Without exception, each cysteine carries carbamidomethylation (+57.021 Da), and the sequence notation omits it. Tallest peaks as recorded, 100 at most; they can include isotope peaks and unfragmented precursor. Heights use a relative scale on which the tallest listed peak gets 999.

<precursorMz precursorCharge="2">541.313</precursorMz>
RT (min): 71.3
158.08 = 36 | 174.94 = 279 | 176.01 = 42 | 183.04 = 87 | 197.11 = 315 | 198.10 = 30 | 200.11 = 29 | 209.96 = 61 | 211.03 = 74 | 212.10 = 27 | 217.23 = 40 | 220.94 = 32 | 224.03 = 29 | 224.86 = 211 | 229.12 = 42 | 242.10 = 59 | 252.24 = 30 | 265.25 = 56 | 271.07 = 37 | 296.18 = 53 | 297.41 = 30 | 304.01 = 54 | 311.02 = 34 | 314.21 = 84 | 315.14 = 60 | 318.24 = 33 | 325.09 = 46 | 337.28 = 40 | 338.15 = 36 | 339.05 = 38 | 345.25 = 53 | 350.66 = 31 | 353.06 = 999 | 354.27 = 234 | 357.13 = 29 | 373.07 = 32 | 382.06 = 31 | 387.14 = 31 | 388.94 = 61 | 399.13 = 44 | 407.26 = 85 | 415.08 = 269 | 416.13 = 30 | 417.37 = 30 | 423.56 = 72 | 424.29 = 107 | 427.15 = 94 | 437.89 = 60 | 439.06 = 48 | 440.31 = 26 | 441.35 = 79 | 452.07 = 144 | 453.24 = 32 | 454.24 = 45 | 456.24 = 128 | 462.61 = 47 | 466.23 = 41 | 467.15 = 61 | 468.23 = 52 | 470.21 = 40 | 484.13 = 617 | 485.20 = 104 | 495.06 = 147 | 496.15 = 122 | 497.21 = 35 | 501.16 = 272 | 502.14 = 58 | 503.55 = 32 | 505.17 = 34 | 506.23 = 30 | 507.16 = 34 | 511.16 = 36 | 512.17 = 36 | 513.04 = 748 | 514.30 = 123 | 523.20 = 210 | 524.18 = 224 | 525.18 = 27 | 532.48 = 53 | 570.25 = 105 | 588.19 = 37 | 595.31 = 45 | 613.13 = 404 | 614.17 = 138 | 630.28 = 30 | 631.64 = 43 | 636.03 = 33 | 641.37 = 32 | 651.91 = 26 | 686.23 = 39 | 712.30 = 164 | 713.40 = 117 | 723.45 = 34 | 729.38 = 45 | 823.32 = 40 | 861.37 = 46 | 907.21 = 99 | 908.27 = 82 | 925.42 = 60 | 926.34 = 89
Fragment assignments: 174.94 y1, 197.11 a2, 224.86 b2, 325.09 a3, 353.06 b3, 427.15 y3-NH3, 452.07 b4, 453.24 b4 isotope, 484.13 y4-NH3, 485.20 y4-NH3 isotope, 501.16 y4, 502.14 y4 isotope, 630.28 y5, 712.30 y6-NH3, 729.38 y6, 907.21 b8
Call: (-17.03)-QIQVEGLRR 0.98
Mods: cyclisation to pyroglutamate on the N-terminus
Elemental formula: C46H80N16O14
Bonds covered: 5 of 8
Protein match: RNA polymerase sigma factor RpoS (rpoS, P13445)
Residues: 304-312
Organism: Escherichia coli
Observed mass: 1080.611 Da
Order taken from the database: Q1-I2, G6-R8

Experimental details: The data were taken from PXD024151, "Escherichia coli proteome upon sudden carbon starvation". The sample comes from Escherichia coli. Sample details: material: cells. Enzyme used for proteolysis: trypsin. MS/MS on LTQ Orbitrap Elite, fragmentation by CID. MS2 resolution: low (0.5 m/z tolerance).